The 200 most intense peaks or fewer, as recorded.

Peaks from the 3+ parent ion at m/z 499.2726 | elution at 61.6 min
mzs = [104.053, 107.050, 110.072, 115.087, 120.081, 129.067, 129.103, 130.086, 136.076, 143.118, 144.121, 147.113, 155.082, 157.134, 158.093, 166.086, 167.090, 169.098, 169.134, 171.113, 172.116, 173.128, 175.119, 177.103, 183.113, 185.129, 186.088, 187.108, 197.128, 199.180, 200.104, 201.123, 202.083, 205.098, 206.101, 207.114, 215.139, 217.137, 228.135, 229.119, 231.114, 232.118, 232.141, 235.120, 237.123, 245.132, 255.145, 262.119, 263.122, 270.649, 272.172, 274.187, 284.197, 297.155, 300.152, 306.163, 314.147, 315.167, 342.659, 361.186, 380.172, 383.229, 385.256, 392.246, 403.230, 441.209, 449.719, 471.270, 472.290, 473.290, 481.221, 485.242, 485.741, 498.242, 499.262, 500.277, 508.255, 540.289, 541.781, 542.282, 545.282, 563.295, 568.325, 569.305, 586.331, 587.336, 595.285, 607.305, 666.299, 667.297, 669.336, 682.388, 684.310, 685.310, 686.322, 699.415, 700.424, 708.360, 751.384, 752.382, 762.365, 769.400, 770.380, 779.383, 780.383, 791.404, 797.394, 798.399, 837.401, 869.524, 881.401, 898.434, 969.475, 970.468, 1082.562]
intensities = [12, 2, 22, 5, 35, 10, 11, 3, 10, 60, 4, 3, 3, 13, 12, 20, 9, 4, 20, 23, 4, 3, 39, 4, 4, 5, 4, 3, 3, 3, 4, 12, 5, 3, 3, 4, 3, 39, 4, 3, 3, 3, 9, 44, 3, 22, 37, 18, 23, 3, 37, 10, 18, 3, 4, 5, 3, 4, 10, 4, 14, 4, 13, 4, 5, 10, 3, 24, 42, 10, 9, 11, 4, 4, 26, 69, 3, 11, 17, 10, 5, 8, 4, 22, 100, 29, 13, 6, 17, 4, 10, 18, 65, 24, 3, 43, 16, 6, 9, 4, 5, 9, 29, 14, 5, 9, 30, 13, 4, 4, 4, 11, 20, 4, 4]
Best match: HPYTQGLLNSLPR
Reliability: 0.99
Also possible: -
Mods: none
Chemical formula: C67H106N20O19
Precursor error: +1.1 ppm
Share of listed intensity explained: 56%
Cleavages seen: 9 of 12
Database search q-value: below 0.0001
From protein: ABC transporter related protein (Pden_1251, A1B1G2)
Protein positions: 246-258
Species: Paracoccus denitrificans
Neutral mass: 1494.796 Da
Peak assignments: imm(H) = 110.072 | imm(Y) = 136.076 | GL-CO internal = 143.118 | GL-CO internal M+1 = 144.121 | y1-NH3 = 158.093 | GL internal = 171.113 | GL internal M+1 = 172.116 | SL-CO internal = 173.128 | y1 = 175.119 | SL-H2O internal = 183.113 | QG internal = 186.088 | SL internal = 201.123 | NS internal = 202.083 | y4-NH3++ = 228.135 | b2 = 235.120 | y2-NH3 = 255.145 | y2 = 272.172 | GLL internal = 284.197 | LNS-H2O internal = 297.155 | b5++ = 314.147 | LNS internal = 315.167 | b6++ = 342.659 | b3-H2O = 380.172 | y3 = 385.256 | y4 = 472.290 | y4 M+1 = 473.290 | b4-H2O = 481.221 | y5-H2O = 568.325 | y5-NH3 = 569.305 | y5 = 586.331 | y5 M+1 = 587.336 | b6-H2O = 666.299 | b6-H2O M+1 = 667.297 | y6-NH3 = 682.388 | b6 = 684.310 | b6 M+1 = 685.310 | y6 = 699.415 | y6 M+1 = 700.424 | a7 = 769.400 | b7-H2O = 779.383 | b7-H2O M+1 = 780.383 | b7 = 797.394 | b7 M+1 = 798.399 | y8 = 869.524

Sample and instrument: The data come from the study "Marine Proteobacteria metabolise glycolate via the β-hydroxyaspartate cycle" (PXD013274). The sample material stems from Paracoccus denitrificans PD1222. Conditions of this sample: strain: PD1222; material: cells; time: mid-exponential phase; extract: SDS lysate, tryptic peptides (SP3). The protease used was trypsin. Which instrument? Q Exactive.